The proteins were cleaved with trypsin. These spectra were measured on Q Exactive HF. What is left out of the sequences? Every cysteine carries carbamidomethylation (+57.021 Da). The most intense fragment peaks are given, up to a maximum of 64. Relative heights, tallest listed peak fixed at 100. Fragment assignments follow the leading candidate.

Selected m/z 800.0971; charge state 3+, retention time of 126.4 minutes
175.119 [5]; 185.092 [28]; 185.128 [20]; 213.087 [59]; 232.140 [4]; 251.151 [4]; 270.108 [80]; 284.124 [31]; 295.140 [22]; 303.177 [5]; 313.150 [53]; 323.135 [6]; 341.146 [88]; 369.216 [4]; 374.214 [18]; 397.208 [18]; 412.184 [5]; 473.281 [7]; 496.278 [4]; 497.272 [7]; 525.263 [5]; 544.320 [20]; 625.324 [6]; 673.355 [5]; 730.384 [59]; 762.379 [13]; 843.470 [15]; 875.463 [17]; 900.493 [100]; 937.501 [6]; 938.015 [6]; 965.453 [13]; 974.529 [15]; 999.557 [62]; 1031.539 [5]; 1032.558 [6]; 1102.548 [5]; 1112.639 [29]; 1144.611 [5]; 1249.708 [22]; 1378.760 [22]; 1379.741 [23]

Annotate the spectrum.
175.12 y1; 232.14 y2; 303.18 y3; 374.21 y4; 473.28 y5; 544.32 y6; 730.38 y8; 843.47 y9; 900.49 y10; 999.56 y11; 1112.64 y12; 1249.71 y13; 937.50 y19 2+; 185.13 b2; 397.21 b4; 525.26 b6; 369.22 a4; 497.27 a6; 185.09 internal PD-CO; 213.09 internal PD; 251.15 internal HL; 270.11 internal PDG; 284.12 internal PAD; 341.15 internal PDGA; 496.28 internal PADLV

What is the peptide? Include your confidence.
1. ALPDGAPADLVEHLVGIGEAVAAGR	0.99

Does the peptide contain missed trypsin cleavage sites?
None.

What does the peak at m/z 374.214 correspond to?
The peak at m/z 374.214 is the ion y4, which here means the last 4 residues (AAGR), charge 1+.

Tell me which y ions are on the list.
y1, y2, y3, y4, y5, y6, y8, y9, y10, y11, y12, y13 and y19.

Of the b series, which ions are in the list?
b2, b4 and b6.